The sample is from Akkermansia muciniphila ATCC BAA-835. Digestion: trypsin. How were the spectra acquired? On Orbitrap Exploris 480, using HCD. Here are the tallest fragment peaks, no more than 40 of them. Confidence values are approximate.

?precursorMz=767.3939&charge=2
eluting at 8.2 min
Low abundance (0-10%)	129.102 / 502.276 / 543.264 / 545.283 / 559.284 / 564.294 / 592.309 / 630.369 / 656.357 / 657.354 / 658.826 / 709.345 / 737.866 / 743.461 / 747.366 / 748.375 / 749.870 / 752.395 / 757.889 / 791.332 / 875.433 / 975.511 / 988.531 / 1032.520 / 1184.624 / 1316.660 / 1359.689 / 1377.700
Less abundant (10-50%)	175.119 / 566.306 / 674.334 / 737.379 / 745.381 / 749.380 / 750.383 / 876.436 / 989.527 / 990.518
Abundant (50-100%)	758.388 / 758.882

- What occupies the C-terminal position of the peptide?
  Arginine (R).

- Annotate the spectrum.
    175.119 y1
  502.276 y4
  630.369 y5
  743.461 y6
  975.511 y8
  566.306 y9(2+)
  559.284 b5
  791.332 b7
  1032.520 b9
  1359.689 b12
  1316.660 y11-NH3
  658.826 y11-NH3(2+)
  709.345 y12-NH3(2+)
  758.388 precursor-H2O(2+)
  758.882 precursor-NH3(2+)

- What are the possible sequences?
  VTSDRCELKQQAR, very high

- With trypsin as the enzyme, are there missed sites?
  2 found, after R5 and K9.

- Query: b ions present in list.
  b5, b7, b9 and b12.